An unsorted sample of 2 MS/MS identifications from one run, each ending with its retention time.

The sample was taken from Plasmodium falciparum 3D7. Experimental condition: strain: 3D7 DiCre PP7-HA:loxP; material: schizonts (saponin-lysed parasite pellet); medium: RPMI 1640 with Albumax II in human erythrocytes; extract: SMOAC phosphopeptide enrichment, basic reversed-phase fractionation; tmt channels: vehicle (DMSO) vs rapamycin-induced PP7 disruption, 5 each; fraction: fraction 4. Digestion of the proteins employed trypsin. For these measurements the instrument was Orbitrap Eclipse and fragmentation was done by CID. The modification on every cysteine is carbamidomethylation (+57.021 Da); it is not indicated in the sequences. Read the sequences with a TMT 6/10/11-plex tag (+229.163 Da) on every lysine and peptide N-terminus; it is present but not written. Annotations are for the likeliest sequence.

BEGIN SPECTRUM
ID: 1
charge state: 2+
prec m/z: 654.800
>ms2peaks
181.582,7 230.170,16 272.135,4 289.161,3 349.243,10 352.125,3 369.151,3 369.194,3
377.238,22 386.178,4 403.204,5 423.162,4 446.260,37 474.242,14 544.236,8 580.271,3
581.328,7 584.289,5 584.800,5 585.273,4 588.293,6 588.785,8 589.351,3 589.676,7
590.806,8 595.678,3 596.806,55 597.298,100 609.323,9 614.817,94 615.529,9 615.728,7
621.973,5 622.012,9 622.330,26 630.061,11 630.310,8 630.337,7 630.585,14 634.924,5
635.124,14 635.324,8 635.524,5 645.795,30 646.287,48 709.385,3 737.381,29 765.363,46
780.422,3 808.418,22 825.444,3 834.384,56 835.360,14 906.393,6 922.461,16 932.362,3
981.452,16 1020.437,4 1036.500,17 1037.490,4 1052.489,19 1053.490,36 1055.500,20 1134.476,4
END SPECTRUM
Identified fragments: 289.161: y2 +NR; 403.204: y3 +N; 474.242: y4 +A; 765.363: y6 +YQ; 932.362: y7 +S[Phospho]; 377.238: b1 +F; 544.236: b2 +S[Phospho]; 835.360: b4 +YQ; 906.393: b5 +A; 1020.437: b6 +N; 1134.476: b7 +N; 272.135: y2-NH3; 386.178: y3-NH3; 585.273: y5-NH3; 834.384: y7-H3PO4; 446.260: b2-H3PO4; 609.323: b3-H3PO4; 737.381: b4-H3PO4; 808.418: b5-H3PO4; 922.461: b6-H3PO4; 1036.500: b7-H3PO4; 349.243: a1; 645.795: parent-H2O++; 646.287: parent-NH3++; 230.170: tag ion
Assignment: FS[Phospho]YQANNR
Match confidence: 99%
Eluted at 50.8 min

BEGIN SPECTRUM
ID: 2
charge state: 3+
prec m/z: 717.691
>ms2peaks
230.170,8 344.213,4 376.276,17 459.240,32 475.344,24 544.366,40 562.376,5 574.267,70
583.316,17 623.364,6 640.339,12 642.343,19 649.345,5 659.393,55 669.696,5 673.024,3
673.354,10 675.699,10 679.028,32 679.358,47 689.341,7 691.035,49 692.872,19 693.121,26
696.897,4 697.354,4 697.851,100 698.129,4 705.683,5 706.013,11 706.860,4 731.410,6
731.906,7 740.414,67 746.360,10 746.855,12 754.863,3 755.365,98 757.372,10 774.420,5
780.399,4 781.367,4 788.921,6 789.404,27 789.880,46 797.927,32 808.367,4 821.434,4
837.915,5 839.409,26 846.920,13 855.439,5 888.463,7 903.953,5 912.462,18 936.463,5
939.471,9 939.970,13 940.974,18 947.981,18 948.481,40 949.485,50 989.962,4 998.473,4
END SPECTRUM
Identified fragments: 376.276: y1 +K; 475.344: y2 +V; 642.343: y3 +S[Phospho]; 757.372: y4 +D; 789.404: y9++; 846.920: y10++ +D; 344.213: b1 +N; 459.240: b2 +D; 574.267: b3 +D; 808.367: b5 +SF; 583.316: b6++ +K; 640.339: b7++ +N; 697.851: b8++ +D; 755.365: b9++ +D; 544.366: y3-H3PO4; 659.393: y4-H3PO4; 774.420: y5-H3PO4; 888.463: y6-H3PO4; 623.364: y7-H3PO4++; 696.897: y8-H3PO4++; 740.414: y9-H3PO4++; 780.399: y9-H2O++; 797.927: y10-H3PO4++; 837.915: y10-H2O++; 855.439: y11-H3PO4++; 689.341: b8-NH3++; 746.360: b9-H2O++; 746.855: b9-NH3++; 789.880: b10-H3PO4++; 839.409: b11-H3PO4++; 230.170: tag ion
Assignment: NDDSFKNDDS[Phospho]VK
Match confidence: 99%
Eluted at 53.4 min